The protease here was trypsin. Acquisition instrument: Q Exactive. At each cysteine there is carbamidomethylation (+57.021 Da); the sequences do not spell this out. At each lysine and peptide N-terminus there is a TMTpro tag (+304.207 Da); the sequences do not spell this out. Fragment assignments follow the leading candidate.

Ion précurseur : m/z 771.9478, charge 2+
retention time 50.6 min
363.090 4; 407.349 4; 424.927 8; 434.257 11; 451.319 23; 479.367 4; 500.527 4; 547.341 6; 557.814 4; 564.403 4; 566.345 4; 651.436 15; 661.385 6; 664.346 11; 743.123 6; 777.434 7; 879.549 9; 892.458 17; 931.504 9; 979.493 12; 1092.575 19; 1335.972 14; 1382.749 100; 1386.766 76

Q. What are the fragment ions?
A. y1 +K (451.319), y2 +L (564.403), y3 +S (651.436), y5 +LD (879.549), b1 +E (434.257), b3 +TE (664.346), b4 +L (777.434), b5 +D (892.458), b6 +S (979.493), b7 +L (1092.575)

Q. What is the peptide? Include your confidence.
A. ETELDSLK
Probability correct: 99%

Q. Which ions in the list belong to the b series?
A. b1, b3, b4, b5, b6 and b7.

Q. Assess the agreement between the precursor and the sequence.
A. Against the calculated m/z of 771.9472, the error is +0.8 ppm.

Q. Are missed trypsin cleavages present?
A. None were missed.